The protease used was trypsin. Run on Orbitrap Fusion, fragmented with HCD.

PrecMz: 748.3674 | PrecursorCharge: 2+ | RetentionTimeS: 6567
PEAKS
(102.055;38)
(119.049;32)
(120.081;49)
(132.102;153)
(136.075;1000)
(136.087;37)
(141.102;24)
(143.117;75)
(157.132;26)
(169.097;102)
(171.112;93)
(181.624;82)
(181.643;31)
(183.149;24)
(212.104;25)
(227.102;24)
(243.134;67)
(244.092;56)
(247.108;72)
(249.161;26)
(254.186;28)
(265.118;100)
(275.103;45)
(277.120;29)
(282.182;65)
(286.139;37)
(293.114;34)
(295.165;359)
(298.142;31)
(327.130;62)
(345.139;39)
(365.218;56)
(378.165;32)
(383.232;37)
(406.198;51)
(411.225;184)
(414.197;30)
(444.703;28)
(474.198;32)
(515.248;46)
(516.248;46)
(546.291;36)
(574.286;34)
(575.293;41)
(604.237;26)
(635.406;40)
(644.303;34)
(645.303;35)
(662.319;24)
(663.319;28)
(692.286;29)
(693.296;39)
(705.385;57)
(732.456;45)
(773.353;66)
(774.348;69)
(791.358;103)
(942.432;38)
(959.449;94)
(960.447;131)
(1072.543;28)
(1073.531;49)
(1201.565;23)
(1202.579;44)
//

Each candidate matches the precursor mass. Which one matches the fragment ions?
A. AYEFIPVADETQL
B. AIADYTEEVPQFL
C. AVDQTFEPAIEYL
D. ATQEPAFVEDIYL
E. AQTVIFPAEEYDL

C (AVDQTFEPAIEYL). The number of matched b and y ions is 1 for A, 1 for B, 12 for C, 3 for D and 1 for E.

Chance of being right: 0.99
Interpreted peaks: 132.102 [y1] | 295.165 [y2] | 705.385 [y6] | 171.112 [b2] | 286.139 [b3] | 414.197 [b4] | 515.248 [b5] | 662.319 [b6] | 791.358 [b7] | 959.449 [b9] | 1072.543 [b10] | 1201.565 [b11] | 406.198 [y3-H2O] | 644.303 [b6-H2O] | 773.353 [b7-H2O] | 942.432 [b9-NH3] | 143.117 [a2] | 141.102 [int. PA-CO] | 169.097 [int. PA] | 227.102 [int. EP] | 243.134 [int. IE] | 244.092 [int. DQ] | 265.118 [int. EY-CO] | 275.103 [int. EY-H2O] | 277.120 [int. FE] | 282.182 [int. PAI] | 293.114 [int. EY] | 298.142 [int. EPA] | 327.130 [int. DQT-H2O] | 345.139 [int. DQT] | 378.165 [int. TFE] | 411.225 [int. EPAI] | 574.286 [int. PAIEY] | 102.055 [imm(E)] | 120.081 [imm(F)] | 136.075 [imm(Y)]